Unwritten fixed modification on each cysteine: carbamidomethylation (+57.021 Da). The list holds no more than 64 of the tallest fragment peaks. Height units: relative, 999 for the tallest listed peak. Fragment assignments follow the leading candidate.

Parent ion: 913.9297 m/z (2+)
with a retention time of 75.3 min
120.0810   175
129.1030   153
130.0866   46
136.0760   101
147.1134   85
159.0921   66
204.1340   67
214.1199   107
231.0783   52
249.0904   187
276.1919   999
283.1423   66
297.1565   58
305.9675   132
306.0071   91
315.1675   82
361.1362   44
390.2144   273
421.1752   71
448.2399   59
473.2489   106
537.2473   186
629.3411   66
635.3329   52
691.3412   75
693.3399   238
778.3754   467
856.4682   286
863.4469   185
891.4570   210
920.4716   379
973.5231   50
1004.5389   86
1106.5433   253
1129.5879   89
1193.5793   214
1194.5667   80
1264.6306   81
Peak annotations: 129.1030: y1-H2O, 130.0866: y1-NH3, 147.1134: y1, 159.0921: W immonium, 204.1340: y2, 214.1199: b2, 297.1565: b3-H2O, 315.1675: b3, 390.2144: y3, 421.1752: TM[+15.9949]TA internal, 473.2489: y4-CH4SO, 537.2473: y4, 629.3411: y6-CH4SO, 693.3399: y6, 856.4682: y9-CH4SO, 863.4469: y8, 920.4716: y9, 1106.5433: y10, 1129.5879: y11-CH4SO, 1193.5793: y11, 1264.6306: y12
Best candidate: VNTM[+15.9949]TASWGGLGVM[+15.9949]WGK, probability 99%
Chemical formula: C80H123N21O24S2
Calculated monoisotopic mass: 1825.8491 Da
Matched intensity: 51%
Bond coverage: 12 of 16
Source protein: Flavin reductase like domain-containing protein (CD630_21210, Q185R1)
Location: 35-51
Organism: Clostridioides difficile
Neutral mass: 1825.845 Da
Residues whose order the peaks leave open: V1-N2, M4-T5, G10-L11, G12-V13

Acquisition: In terms of species, the sample is from Clostridioides difficile 630. The study characterises CotL, a spore coat protein of Clostridioides difficile needed for assembly of the spore coat and exosporium. Shotgun proteomics of purified spores was used to identify spore proteins. Only one run, from strain 630 spores, is deposited here. Conditions of this sample: strain: 630; material: spores; extract: total spore proteins, urea 8 M. For digestion, trypsin was used. Note that the data were acquired on Q Exactive HF with HCD fragmentation.